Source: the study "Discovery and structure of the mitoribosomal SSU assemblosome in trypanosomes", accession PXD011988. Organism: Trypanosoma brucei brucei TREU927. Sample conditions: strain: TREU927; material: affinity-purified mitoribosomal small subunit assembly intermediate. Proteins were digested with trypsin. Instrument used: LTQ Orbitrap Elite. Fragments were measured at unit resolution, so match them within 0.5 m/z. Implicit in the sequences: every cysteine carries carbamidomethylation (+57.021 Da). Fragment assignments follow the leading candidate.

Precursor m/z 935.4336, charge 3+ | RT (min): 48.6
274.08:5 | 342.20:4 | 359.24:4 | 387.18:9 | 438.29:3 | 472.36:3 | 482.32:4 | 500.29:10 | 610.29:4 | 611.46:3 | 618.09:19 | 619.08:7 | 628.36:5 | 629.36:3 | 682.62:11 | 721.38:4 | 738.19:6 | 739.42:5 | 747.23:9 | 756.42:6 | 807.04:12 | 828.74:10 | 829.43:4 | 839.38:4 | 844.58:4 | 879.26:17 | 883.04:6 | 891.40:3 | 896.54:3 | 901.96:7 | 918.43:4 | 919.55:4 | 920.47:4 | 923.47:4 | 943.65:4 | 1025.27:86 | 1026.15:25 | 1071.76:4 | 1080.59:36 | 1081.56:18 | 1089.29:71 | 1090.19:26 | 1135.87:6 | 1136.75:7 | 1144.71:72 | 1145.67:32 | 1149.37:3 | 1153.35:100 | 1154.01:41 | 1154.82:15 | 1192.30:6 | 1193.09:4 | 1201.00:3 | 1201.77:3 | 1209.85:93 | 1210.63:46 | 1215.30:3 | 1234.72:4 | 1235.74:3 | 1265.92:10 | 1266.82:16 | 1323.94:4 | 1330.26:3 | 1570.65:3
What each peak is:
* 274.08 = b3
* 387.18 = b4
* 438.29 = y3
* 500.29 = b5
* 610.29 = b6-H2O
* 618.09 = y10²⁺
* 628.36 = b6
* 682.62 = y11²⁺
* 721.38 = b12²⁺
* 747.23 = y12²⁺
* 756.42 = b7
* 807.04 = y19³⁺
* 828.74 = y13²⁺
* 844.58 = y20³⁺
* 879.26 = y14²⁺
* 919.55 = b8
* 943.65 = y15²⁺
* 1025.27 = y16²⁺
* 1089.29 = y17²⁺
* 1149.37 = b10
* 1153.35 = y18²⁺
* 1209.85 = y19²⁺
* 1234.72 = y10
* 1235.74 = y10 M+1
* 1265.92 = b21²⁺ or y20²⁺
* 1323.94 = y21²⁺
* 1570.65 = b13
Call: TGDILQQYETYEEPRDVAEEYQK
Posterior probability: 99%
Chemical formula: C122H182N30O46
Calculated mass: 2803.2824 Da
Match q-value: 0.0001
Species: Trypanosoma brucei
Measured neutral mass: 2803.279 Da
Order not fixed by the main ion series: T1-G2, P14-E20, Y21-K23